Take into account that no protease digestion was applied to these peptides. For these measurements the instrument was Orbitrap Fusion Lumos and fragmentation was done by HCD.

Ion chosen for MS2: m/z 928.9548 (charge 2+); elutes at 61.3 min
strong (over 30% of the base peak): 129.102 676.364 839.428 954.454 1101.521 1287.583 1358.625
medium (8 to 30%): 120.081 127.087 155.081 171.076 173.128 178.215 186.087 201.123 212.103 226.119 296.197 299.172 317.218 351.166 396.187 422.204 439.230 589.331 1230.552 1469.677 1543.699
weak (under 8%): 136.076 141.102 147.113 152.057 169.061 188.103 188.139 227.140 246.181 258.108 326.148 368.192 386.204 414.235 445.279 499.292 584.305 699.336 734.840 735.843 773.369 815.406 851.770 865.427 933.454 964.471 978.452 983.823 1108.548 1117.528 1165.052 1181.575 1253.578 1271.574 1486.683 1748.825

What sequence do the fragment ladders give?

A precursor at m/z 928.9548 with charge 2+ means a neutral mass of 1855.895 Da.

y ions read from the C-terminal end; the starting point is water plus a proton (19.018):
y1 147.113: +128.095 = K
y2 246.181: +99.068 = V
y3 317.218: +71.037 = A
y4 445.279: +128.061 = Q
y6 589.331: +144.052 = a gap that could be G + S
y7 676.364: +87.033 = S
y8 839.428: +163.064 = Y
y9 954.454: +115.026 = D
y10 1101.521: +147.067 = F
y11 1230.552: +129.031 = E
y12 1287.583: +57.031 = G
y13 1358.625: +71.042 = A
y14 1486.683: +128.058 = Q
y15 1543.699: +57.016 = G
Remaining mass between the last y ion and MH+: 313.20 = a gap, not read here

Take a proton (1.007) as the start and read the b series from the N-terminus:
b2 201.123: +200.116 = a gap that could be L/I + S, or T + V
b 499.292: +298.169 = a gap, not read here

Across the two ladders, b 201.123 to the complement of y 1543.699: 113.09 = L/I

These singly charged ions give only part of the sequence: <gap 200.116>LGQAGEFDYS<gap 144.052>QAVK. L is written for L/I.

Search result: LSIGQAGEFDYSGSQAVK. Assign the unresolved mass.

200.116 Da is LS, whose residues add up to 200.116.
144.052 Da is GS, whose residues add up to 144.053.
The peptide's calculated mass is 1855.895 Da.

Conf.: 99%
Peak identities: 120.081 -> Imm-F; 129.102 -> y(1)-H2O; 136.076 -> Imm-Y; 147.113 -> y(1); 173.128 -> a(2); 186.087 -> int GQ; 201.123 -> b(2); 246.181 -> y(2); 258.108 -> int AGE; 296.197 -> b(3)-H2O; 299.172 -> int IGQ; 317.218 -> y(3); 386.204 -> int SIGQ; 445.279 -> y(4); 499.292 -> b(5); 589.331 -> y(6); 676.364 -> y(7); 734.840 -> y(14)-H2O++; 839.428 -> y(8); 954.454 -> y(9); 1101.521 -> y(10); 1230.552 -> y(11); 1287.583 -> y(12); 1358.625 -> y(13); 1486.683 -> y(14); 1543.699 -> y(15)